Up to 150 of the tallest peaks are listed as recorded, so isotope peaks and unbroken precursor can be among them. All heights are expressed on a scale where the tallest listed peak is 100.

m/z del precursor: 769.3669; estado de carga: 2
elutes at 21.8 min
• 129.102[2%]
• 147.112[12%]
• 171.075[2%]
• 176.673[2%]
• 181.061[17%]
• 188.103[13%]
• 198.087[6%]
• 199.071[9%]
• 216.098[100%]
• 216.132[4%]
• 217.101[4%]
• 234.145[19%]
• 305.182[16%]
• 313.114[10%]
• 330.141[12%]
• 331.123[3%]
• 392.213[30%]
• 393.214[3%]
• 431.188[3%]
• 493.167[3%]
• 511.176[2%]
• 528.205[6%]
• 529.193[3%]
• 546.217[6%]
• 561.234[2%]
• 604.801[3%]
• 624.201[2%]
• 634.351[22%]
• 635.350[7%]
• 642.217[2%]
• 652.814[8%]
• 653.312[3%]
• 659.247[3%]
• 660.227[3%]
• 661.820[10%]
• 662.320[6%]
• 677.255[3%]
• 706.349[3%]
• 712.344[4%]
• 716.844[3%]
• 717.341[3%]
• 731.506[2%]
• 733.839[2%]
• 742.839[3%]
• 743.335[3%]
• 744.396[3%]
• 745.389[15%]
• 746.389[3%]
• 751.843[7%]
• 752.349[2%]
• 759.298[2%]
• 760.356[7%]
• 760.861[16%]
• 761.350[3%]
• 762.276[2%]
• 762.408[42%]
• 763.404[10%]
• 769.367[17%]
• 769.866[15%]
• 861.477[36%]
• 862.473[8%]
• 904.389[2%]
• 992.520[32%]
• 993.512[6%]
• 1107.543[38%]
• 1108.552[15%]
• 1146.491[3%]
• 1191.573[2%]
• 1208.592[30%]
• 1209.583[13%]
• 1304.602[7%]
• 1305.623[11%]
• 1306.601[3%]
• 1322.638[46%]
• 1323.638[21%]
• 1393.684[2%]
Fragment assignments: 216.098 is b2; 1322.638 is y11; 762.408 is y6; 1107.543 is y9; 861.477 is y7; 992.520 is y8; 1208.592 is y10; 392.213 is y4; 634.351 is y5; 1323.638 is y11 isotope; 234.145 is y2; 769.367 is parent 2+; 305.182 is y3; 1108.552 is y9 isotope; 769.866 is parent 2+ isotope; 745.389 is y6-NH3; 188.103 is a2; 147.112 is y1; 330.141 is b3; 313.114 is b3-NH3; 661.820 is y11 2+; 199.071 is b2-NH3; 652.814 is y11-H2O 2+; 862.473 is y7 isotope; 760.356 is parent-H2O 2+; 635.350 is y5 isotope; 198.087 is b2-H2O; 546.217 is b5; 662.320 is y11 2+ isotope; 528.205 is b5-H2O; 216.132 is y2-H2O; 217.101 is b2 isotope; 431.188 is b4; 653.312 is y11-H2O 2+ isotope; 660.227 is b6-NH3; 604.801 is y10 2+; 529.193 is b5-NH3; 393.214 is y4 isotope; 744.396 is y6-H2O; 716.844 is y12-H2O 2+; 717.341 is y12-H2O 2+ isotope; 677.255 is b6; 659.247 is b6-H2O; 331.123 is internal NTD; 746.389 is y6-NH3 isotope; 129.102 is y1-H2O; 759.298 is b7-NH3; 904.389 is b8; 1191.573 is y10-NH3
Peptide call: SQNTDMVQK[+114.0429]SASK 99%
Mass error: -0.6 ppm
Share of listed intensity explained: 83%
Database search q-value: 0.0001
Taxon: Mus musculus
Precursor neutral mass: 1536.719 Da
Residues the ladder does not order: S1-Q2

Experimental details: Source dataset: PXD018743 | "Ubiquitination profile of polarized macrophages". The sample is from Mus musculus. Sample conditions: material: macrophages; treatment: vehicle (PBS); extract: K-ε-GG ubiquitin remnant peptide enrichment. Enzyme used for proteolysis: trypsin. Acquisition: HCD on Q Exactive.